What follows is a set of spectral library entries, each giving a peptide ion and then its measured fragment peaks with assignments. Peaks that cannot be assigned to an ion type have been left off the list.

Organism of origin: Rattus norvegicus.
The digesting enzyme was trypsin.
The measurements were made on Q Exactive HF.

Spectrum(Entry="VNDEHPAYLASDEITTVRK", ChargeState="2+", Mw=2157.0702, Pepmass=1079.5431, mz=[235.118, 267.109, 329.145, 382.132, 458.189, 496.181, 503.333, 567.251, 577.233, 578.218, 595.247, 604.379, 674.276, 717.459, 763.339, 782.424, 841.937, 842.443, 846.501, 850.946, 915.471, 926.396, 972.974, 1039.484, 1048.559, 1070.536, 1071.036, 1110.514, 1119.602, 1232.674, 1312.584, 1395.756, 1441.614, 1466.782, 1546.824, 1563.837, 1700.895], int=[4, 11, 5, 4, 6, 5, 4, 49, 4, 4, 66, 5, 4, 5, 11, 9, 7, 10, 19, 14, 6, 14, 5, 9, 9, 10, 15, 6, 18, 17, 4, 16, 3, 9, 7, 100, 3], label=["internal-HP", "internal-EH", "b3+", "internal-DEH", "b4+", "internal-NDEH", "y4+", "a5+", "b5-H2O+", "b5-NH3+", "b5+", "y5+", "b6-H2O+", "y6+", "b7+", "y14++", "y15-H2O++", "y15-NH3++", "y7+", "y15++", "y16++", "b8+", "y17++", "b9+", "y9+", "precursor-H2O++", "precursor-NH3++", "b10+", "y10+", "y11+", "b12+", "y12+", "b13+", "y13+", "y14-NH3+", "y14+", "y15+"])
Conf.: 0.99

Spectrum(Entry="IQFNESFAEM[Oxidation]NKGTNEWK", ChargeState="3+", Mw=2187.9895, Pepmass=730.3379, mz=[159.091, 214.155, 225.122, 242.149, 333.191, 373.150, 391.163, 576.275, 662.302, 734.347, 735.830, 747.350, 779.353, 862.437, 868.890, 869.394, 900.895, 942.432, 965.925, 974.428, 974.927, 976.477, 1059.518, 1123.512, 1188.557, 1252.555, 1259.601, 1323.605], int=[31, 12, 44, 100, 57, 17, 14, 11, 14, 42, 16, 13, 27, 12, 12, 15, 16, 28, 13, 25, 37, 22, 16, 16, 13, 12, 21, 20], label=["W immonium", "a2+", "b2-NH3+", "b2+", "y2+", "internal-FNE-H2O", "internal-FNE", "y4+", "y11++", "y6+", "y12++", "y13-CH4SO++", "y13++", "y7+", "y15-CH4SO++", "y15-CH4SO++ isotope", "y15++", "y16-CH4SO++", "y16-NH3++", "y16++", "y16++ isotope", "y8+", "y9-CH4SO+", "y9+", "y10-CH4SO+", "y10+", "y11-CH4SO+", "y11+"])
Conf.: 0.99